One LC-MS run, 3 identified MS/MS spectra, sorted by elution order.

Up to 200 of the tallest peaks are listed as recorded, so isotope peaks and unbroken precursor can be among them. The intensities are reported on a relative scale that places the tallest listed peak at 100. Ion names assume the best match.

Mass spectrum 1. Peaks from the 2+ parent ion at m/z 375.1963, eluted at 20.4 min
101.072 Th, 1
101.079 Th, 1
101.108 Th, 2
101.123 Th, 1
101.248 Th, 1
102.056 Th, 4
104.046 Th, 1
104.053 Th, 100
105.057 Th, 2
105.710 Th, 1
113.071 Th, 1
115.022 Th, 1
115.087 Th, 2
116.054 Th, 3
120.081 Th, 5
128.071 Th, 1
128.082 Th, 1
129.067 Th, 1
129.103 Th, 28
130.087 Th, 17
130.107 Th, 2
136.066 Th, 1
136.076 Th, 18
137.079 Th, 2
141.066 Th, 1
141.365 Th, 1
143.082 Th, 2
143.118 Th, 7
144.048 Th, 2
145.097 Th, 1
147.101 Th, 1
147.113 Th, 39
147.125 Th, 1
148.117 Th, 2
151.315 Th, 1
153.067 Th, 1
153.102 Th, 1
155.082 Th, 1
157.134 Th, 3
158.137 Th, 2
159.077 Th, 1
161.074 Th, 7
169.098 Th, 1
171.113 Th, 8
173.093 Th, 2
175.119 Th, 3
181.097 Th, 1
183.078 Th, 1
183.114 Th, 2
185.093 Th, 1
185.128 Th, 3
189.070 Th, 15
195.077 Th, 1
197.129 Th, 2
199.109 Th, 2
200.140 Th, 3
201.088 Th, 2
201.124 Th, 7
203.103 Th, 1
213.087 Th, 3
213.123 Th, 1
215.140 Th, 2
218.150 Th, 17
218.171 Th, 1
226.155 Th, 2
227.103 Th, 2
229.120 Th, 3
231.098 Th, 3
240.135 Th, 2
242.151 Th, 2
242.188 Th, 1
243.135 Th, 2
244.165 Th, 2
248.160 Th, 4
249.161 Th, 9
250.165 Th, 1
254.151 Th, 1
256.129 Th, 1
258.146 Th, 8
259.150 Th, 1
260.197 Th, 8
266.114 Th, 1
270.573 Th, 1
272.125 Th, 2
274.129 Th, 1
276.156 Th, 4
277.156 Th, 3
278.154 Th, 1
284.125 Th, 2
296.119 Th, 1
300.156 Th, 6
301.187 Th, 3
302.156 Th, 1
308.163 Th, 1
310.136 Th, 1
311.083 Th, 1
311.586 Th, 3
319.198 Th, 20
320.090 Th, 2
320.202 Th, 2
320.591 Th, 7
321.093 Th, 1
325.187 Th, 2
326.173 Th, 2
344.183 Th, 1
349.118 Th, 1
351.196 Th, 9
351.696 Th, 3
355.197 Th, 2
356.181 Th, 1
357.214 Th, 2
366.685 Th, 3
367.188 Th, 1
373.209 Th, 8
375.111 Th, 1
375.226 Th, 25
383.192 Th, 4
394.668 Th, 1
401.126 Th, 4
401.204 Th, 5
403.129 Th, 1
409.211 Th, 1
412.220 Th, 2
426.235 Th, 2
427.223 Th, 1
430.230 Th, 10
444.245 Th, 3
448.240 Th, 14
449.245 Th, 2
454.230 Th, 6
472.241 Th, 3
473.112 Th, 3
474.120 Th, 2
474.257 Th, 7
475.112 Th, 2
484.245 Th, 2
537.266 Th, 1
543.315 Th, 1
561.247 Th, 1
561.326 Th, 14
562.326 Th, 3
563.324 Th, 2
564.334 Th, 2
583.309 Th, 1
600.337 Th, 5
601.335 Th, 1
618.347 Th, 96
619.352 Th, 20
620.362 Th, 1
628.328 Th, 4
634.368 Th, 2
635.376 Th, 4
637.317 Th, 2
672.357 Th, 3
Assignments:
147.113 → y1 +K
218.150 → y2 +A
319.198 → y3 +T
448.240 → y4 +E
561.326 → y5 +L
618.347 → y6 +G
189.070 → b2 +MG
302.156 → b3 +L
129.103 → y1-H2O
130.087 → y1-NH3
200.140 → y2-H2O
201.124 → y2-NH3
301.187 → y3-H2O
430.230 → y4-H2O
543.315 → y5-H2O
600.337 → y6-H2O
161.074 → a2
366.685 → precursor-NH3++
143.118 → GL-CO internal
145.097 → TA-CO internal
155.082 → TA-H2O internal
171.113 → GL internal
173.093 → TA internal
203.103 → ET-CO internal
213.087 → ET-H2O internal
215.140 → LE-CO internal
231.098 → ET internal
243.135 → LE internal
300.156 → GLE internal
326.173 → LET-H2O internal
344.183 → LET internal
401.204 → GLET internal
101.108 → imm(K)
102.056 → imm(E)
104.053 → imm(M)
105.057 → imm(M) iso1
130.107 → y1-H2O iso1
148.117 → y1 iso1
320.202 → y3 iso1
367.188 → precursor-NH3++ iso1
449.245 → y4 iso1
562.326 → y5 iso1
601.335 → y6-H2O iso1
619.352 → y6 iso1
Possible sequences:
1) MGLETAK [0.99]

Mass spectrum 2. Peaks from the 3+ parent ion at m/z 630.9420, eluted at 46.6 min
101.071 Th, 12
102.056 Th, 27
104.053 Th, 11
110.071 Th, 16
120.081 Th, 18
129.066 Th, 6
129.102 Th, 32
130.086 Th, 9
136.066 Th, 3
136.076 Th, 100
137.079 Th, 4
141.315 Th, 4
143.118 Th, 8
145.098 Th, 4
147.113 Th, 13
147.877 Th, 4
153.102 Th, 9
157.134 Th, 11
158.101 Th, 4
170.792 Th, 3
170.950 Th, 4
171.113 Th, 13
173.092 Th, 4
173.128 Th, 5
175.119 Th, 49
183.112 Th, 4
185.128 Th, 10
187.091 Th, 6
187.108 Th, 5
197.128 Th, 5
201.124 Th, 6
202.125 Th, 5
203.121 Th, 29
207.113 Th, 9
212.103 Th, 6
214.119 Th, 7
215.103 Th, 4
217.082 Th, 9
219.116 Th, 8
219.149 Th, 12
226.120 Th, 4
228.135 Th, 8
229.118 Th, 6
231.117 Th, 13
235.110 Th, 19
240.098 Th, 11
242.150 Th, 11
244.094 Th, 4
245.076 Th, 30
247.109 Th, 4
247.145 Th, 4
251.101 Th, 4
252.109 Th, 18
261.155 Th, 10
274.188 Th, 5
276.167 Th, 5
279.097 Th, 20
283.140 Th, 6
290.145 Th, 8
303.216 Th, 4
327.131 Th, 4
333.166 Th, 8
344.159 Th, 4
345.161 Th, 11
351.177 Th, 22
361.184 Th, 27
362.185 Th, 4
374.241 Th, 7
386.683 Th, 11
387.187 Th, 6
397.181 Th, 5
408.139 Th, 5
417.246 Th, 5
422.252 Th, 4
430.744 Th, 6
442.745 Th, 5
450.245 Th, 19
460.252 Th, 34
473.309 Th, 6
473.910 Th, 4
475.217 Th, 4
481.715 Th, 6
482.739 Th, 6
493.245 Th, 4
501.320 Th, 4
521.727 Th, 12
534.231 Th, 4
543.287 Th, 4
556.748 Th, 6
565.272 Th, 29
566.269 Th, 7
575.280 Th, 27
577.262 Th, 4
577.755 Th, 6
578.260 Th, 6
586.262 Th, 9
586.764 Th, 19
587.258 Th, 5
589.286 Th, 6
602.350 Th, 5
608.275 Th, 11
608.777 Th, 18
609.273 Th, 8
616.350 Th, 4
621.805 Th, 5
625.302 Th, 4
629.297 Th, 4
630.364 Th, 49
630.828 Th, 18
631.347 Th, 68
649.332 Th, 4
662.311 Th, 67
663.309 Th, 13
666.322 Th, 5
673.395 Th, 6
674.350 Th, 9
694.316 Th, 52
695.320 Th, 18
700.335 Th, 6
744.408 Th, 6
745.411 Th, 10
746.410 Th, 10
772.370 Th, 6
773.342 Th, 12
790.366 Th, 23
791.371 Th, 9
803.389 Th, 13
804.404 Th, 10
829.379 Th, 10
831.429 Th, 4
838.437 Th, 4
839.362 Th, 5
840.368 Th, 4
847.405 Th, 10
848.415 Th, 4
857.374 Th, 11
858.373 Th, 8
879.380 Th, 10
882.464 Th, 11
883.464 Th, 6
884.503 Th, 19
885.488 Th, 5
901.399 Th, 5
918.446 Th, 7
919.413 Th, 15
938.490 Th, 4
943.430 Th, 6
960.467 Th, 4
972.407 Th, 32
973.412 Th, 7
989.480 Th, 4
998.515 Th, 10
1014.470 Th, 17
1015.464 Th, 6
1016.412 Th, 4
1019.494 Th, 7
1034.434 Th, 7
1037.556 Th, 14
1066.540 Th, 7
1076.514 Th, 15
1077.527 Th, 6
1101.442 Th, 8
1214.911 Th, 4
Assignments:
175.119 → y1 +R
290.145 → y2 +D
361.184 → y3 +A
460.252 → y4 +V
575.280 → y5 +D
662.311 → y6 +S
790.366 → y7 +Q
919.413 → y8 +E
1034.434 → y9 +D
252.109 → b2 +HN
351.177 → b3 +V
450.245 → b4 +V
565.272 → b5 +D
283.140 → b5++
694.316 → b6 +E
857.374 → b7 +Y
972.407 → b8 +D
1101.442 → b9 +E
344.159 → y3-NH3
773.342 → y7-NH3
386.683 → y7-H2O++
901.399 → y8-H2O
333.166 → b3-H2O
839.362 → b7-H2O
422.252 → a4
666.322 → a6
829.379 → a7
187.108 → VD-CO internal
214.119 → NV internal
215.103 → VD internal
217.082 → DE-CO internal
245.076 → DE internal
251.101 → YD-CO internal
279.097 → YD internal
408.139 → DEY internal
101.071 → imm(Q)
102.056 → imm(E)
110.071 → imm(H)
136.076 → imm(Y)
137.079 → imm(Y) iso1
362.185 → y3 iso1
387.187 → y7-H2O++ iso1
663.309 → y6 iso1
695.320 → b6 iso1
791.371 → y7 iso1
840.368 → b7-H2O iso1
858.373 → b7 iso1
973.412 → b8 iso1
Possible sequences:
1) HNVVDEYDEQSDVADR [0.99]
Probable second peptide in the scan: GLATAC[Carbamidomethyl]ADQVVR, 2+, precursor 630.82. Ions: b2 171.113, b3 242.150, y2 274.188, y7 847.405, y8 918.446, y9 1019.494

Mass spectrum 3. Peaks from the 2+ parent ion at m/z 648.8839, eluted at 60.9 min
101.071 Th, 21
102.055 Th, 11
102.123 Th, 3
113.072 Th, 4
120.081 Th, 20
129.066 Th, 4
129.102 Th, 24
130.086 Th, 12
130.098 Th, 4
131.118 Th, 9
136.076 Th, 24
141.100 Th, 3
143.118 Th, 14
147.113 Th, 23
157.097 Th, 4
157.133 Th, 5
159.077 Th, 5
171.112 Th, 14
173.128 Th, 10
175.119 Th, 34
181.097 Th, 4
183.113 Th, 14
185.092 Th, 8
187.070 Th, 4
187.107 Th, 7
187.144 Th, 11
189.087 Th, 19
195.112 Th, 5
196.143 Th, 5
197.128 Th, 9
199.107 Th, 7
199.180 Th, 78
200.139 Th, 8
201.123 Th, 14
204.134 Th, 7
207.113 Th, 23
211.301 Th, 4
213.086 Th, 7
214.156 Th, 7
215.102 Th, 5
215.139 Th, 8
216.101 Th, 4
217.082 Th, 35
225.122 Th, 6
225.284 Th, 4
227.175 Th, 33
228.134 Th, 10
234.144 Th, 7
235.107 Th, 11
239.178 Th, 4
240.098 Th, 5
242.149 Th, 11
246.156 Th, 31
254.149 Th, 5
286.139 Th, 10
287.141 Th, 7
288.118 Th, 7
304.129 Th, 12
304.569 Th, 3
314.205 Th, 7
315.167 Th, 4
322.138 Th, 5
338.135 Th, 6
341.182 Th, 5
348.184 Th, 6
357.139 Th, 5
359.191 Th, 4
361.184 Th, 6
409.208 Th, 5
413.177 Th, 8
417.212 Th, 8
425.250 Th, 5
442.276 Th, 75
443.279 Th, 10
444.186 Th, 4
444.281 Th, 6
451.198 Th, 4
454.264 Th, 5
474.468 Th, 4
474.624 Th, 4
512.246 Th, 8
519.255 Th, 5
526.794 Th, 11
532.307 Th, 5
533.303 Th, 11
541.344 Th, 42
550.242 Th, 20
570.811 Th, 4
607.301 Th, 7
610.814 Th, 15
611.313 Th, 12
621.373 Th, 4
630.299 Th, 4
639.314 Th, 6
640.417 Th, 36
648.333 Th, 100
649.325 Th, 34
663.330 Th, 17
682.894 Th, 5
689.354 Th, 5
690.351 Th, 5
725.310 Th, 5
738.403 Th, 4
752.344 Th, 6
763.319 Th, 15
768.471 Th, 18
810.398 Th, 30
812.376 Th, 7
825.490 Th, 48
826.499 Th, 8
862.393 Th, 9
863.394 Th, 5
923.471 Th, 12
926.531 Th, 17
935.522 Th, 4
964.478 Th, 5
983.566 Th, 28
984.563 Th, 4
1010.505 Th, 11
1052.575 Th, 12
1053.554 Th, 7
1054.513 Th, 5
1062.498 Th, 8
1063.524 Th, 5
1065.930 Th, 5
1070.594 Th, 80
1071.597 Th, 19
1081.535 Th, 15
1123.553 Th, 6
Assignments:
175.119 → y1 +R
246.156 → y2 +A
442.276 → y4 +PV
541.344 → y5 +V
640.417 → y6 +V
768.471 → y7 +Q
825.490 → y8 +G
926.531 → y9 +T
983.566 → y10 +G
1070.594 → y11 +S
227.175 → b2 +LL
314.205 → b3 +S
425.250 → y4-NH3
1052.575 → y11-H2O
526.794 → y11-H2O++
454.264 → b5-H2O
935.522 → b10-NH3
199.180 → a2
143.118 → VA-CO internal
159.077 → GT internal
171.112 → VA internal
173.128 → LS-CO internal
183.113 → LS-H2O internal
197.128 → VP internal
200.139 → QV-CO internal
201.123 → LS internal
228.134 → QV internal
359.191 → LSGT internal
101.071 → imm(Q)
443.279 → y4 iso1
444.281 → y4 iso2
826.499 → y8 iso1
984.563 → y10 iso1
1071.597 → y11 iso1
Possible sequences:
1) LLSGTGQVVPVAR [0.99]

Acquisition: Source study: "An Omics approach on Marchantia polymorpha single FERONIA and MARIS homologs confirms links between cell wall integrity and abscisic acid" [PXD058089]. Sample: Marchantia polymorpha. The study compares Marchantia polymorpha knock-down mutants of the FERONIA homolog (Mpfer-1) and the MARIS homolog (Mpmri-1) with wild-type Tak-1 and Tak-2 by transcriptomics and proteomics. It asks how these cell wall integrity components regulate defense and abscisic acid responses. The proteins had been digested by trypsin. Mass spectrometer Q Exactive Plus, fragmentation HCD.